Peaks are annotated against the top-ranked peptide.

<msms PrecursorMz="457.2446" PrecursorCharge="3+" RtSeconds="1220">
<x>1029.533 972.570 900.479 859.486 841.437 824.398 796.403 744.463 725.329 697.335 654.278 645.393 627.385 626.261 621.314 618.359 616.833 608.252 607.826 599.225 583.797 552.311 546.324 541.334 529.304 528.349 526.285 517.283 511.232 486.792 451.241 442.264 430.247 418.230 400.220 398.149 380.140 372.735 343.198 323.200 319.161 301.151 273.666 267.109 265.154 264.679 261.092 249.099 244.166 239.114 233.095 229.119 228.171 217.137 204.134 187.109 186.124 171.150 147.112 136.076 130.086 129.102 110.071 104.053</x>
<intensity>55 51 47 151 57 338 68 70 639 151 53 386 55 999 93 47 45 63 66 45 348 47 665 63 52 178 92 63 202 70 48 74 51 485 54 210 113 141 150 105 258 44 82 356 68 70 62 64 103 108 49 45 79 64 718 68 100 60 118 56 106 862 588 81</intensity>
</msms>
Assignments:
mz,ion
104.053,immonium M
110.071,immonium H
129.102,y1-H2O
130.086,y1-NH3
147.112,y1
186.124,y2-H2O
187.109,y2-NH3
204.134,y2
228.171,internal VK
229.119,internal LD
233.095,internal EM-CO
239.114,a2
249.099,b2-H2O
261.092,internal EM
265.154,y5-NH3++
267.109,b2
273.666,y5++
301.151,y3-H2O
319.161,y3
323.200,y6++
343.198,internal KVD
372.735,y7++
380.140,b3-H2O
398.149,b3
400.220,y4-H2O
418.230,y4
430.247,y8++
442.264,internal DVVK
451.241,prec-H2O+++
486.792,y9++
511.232,b4
517.283,b9-H2O++
526.285,b9++
529.304,y5-NH3
546.324,y5
552.311,y10++
583.797,b10++
607.826,y11-H2O++
608.252,b5-H2O
616.833,y11++
626.261,b5
627.385,y6-H2O
645.393,y6
697.335,a6
725.329,b6
744.463,y7
796.403,a7
824.398,b7
859.486,y8
972.570,y9
Candidate peptides:
- HEMLDVVKVDGK: 0.99
Modifications: none | Intensity explained: 91% | Backbone bonds with an ion: 11 of 11 | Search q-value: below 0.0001 | Protein match: succinate dehydrogenase (Celly_1407, F0RHX0) | Neutral mass: 1368.712 Da | Order not fixed by the main ion series: none

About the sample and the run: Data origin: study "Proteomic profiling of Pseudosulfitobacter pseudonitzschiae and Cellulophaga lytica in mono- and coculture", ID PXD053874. The study covers Cellulophaga lytica and Pseudosulfitobacter pseudonitzschiae. The sample: material: cells from agar colonies; medium: RMAR agar (1.2% agar). Enzyme: trypsin. Spectra were acquired by HCD fragmentation; the instrument was Orbitrap Exploris 480.